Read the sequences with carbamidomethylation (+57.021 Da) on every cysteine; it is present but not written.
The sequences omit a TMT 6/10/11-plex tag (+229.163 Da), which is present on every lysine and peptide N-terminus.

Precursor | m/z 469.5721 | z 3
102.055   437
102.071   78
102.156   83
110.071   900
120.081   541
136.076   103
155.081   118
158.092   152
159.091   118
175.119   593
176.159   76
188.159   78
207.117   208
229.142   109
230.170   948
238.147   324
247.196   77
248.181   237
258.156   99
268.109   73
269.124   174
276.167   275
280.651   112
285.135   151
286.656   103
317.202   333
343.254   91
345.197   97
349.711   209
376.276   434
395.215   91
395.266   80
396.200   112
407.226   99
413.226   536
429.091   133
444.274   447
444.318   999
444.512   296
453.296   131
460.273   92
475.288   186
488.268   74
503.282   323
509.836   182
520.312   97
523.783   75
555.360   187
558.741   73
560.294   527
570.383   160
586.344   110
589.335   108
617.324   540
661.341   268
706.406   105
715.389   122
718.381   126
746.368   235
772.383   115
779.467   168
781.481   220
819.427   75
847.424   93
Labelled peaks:
E immonium 102.055
H immonium 110.071
F immonium 120.081
y1-NH3+ 158.092
W immonium 159.091
y1+ 175.119
y3++ 207.117
intact tag 230.170
y2-H2O+ 258.156
y2+ 276.167
y4++ 280.651
int FH 285.135
b1+ 317.202
y3-H2O+ 395.215
y3-NH3+ 396.200
y3+ 413.226
a2+ 475.288
b2+ 503.282
y4+ 560.294
a3+ 589.335
b3+ 617.324
y5+ 661.341
b4+ 746.368
Best candidate: SWNETFHTR - 99%
Matched intensity: 54%; Cleavages seen: 8 of 8; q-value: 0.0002

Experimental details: The origin of the sample is Rattus norvegicus. Sample conditions: strain: INS-1E; material: cell lysate; medium: Krebs-Ringer bicarbonate HEPES buffer; multiplexed conditions: high glucose 16.7 mM and low glucose 2.5 mM at 5, 30 and 60 min. Peptides were generated by digestion with trypsin. MS used: LTQ Orbitrap Elite.